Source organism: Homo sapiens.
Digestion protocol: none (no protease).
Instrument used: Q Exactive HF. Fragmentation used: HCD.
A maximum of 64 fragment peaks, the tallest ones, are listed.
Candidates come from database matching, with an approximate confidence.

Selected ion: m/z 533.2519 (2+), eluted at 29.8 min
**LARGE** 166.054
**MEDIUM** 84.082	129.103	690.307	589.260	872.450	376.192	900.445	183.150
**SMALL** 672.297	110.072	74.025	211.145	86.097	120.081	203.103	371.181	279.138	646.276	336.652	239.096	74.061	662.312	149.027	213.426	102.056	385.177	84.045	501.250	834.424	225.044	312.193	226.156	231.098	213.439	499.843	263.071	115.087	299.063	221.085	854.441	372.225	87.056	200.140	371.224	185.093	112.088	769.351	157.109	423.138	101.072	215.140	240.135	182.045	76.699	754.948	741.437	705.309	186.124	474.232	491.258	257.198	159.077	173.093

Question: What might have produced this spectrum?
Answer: RETSDTPIM(ox) (99%)

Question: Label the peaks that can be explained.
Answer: 166.054 = y1 | 279.138 = y2 | 376.192 = y3 | 474.232 = b4 | 589.260 = b5 | 690.307 = b6 | 900.445 = b8 | 215.140 = y2-CH4SO | 312.193 = y3-CH4SO | 672.297 = b6-H2O | 336.652 = b6-H2O^2+ | 769.351 = b7-H2O | 385.177 = b7-H2O^2+ | 662.312 = a6 | 872.450 = a8 | 501.250 = p-CH4SO^2+ | 183.150 = internal-PI-CO | 203.103 = internal-ET-CO | 211.145 = internal-PI | 231.098 = internal-ET | 74.061 = imm(T) | 84.045 = imm(E-H2O) | 86.097 = imm(L/I) | 102.056 = imm(E) | 112.088 = imm(R-NH3)